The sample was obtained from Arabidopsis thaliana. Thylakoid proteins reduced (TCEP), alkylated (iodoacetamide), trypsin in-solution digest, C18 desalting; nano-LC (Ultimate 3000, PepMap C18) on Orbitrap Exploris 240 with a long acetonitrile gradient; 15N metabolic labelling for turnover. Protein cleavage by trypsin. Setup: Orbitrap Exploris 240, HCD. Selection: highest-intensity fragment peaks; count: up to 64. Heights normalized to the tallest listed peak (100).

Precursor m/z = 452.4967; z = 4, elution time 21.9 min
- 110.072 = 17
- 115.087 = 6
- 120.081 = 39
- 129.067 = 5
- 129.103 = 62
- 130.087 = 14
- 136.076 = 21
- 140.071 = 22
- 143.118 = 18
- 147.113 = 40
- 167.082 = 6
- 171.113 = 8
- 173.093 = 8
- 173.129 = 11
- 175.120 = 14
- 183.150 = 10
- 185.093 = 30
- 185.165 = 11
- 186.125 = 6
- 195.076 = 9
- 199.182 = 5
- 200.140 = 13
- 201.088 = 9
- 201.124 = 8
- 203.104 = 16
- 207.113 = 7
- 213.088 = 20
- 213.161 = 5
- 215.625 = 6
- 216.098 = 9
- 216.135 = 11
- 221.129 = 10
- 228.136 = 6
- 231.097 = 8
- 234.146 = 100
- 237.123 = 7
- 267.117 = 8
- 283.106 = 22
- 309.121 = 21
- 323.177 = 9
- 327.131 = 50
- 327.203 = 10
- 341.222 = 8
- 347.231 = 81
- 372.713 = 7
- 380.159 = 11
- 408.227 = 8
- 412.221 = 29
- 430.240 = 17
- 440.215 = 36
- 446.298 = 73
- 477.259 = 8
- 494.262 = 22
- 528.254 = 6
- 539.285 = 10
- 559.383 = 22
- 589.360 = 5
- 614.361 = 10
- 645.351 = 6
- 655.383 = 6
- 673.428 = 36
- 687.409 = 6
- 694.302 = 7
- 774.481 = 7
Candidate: unidentified
Neutral mass: 1805.958 Da